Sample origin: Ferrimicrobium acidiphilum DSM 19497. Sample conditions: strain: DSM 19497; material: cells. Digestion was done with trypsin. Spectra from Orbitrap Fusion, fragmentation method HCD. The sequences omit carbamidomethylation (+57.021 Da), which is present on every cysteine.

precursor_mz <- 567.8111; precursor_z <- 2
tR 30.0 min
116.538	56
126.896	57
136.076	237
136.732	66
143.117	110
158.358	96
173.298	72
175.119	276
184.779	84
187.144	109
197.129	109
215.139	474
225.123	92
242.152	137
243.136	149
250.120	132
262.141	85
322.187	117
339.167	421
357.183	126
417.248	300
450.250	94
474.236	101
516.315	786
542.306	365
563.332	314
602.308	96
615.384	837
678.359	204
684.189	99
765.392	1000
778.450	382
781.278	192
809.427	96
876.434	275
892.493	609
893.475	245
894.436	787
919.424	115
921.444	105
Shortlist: {"ELNYVVIER": 0.99}
Monoisotopic mass: 1133.6081 Da
Precursor error: -0.4 ppm
Intensity explained: 47%
Backbone bonds with an ion: 6 of 8
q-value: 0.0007
Observed mass: 1133.608 Da
Assignments: 136.076 -> immonium Y | 175.119 -> y1 | 215.139 -> a2 | 225.123 -> b2-H2O | 243.136 -> b2 | 339.167 -> b3-H2O | 357.183 -> b3 | 417.248 -> y3 | 516.315 -> y4 | 615.384 -> y5 | 778.450 -> y6 | 892.493 -> y7